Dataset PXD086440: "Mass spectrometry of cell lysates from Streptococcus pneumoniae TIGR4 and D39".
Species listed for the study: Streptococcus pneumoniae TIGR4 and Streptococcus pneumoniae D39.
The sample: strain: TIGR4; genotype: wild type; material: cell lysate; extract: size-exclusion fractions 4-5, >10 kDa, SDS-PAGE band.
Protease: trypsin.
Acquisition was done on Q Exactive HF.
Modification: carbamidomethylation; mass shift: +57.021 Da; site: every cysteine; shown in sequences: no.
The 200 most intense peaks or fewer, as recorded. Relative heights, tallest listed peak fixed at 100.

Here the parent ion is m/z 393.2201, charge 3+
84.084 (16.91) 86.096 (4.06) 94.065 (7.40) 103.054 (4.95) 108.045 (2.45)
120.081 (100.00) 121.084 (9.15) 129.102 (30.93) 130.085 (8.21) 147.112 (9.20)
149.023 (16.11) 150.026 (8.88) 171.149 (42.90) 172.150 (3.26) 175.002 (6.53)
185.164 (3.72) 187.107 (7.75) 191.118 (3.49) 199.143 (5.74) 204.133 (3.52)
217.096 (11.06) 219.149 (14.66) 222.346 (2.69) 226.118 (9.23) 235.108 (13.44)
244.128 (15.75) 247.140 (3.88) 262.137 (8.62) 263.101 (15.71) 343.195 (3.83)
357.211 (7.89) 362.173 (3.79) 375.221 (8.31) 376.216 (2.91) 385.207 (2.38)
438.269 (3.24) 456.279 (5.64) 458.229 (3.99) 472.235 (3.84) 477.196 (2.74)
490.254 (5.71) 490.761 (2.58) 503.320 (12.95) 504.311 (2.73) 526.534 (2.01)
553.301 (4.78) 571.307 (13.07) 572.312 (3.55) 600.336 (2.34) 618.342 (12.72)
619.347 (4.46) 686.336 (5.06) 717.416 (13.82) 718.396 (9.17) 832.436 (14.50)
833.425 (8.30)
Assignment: VVFDVDKIDK
Assignment confidence: almost certain
Competing matches: n/a
Molecular formula: C54H88N12O17
Theoretical neutral mass: 1176.6390 Da
Protein: Anaerobic ribonucleoside-triphosphate reductase (nrdD, A0A0H2ZR20)
Residues: 24-33
Taxon: Streptococcus pneumoniae
Neutral mass: 1176.638 Da
Order not shown by the fragments: none
Identified fragments: 86.096 imm(L/I); 120.081 imm(F); 121.084 imm(F) 13C; 129.102 y1-H2O; 130.085 y1-NH3; 147.112 y1; 171.149 a2; 172.150 a2 13C; 199.143 b2; 219.149 VF-CO internal; 235.108 FD-CO internal; 244.128 y2-H2O; 247.140 VF internal; 262.137 y2; 263.101 FD internal; 343.195 VDK internal; 357.211 y3-H2O; 375.221 y3; 456.279 VDKI internal; 472.235 DKID internal; 477.196 FDVD internal; 490.254 y8^2; 503.320 y4; 600.336 y5-H2O; 618.342 y5; 619.347 y5 13C; 717.416 y6; 832.436 y7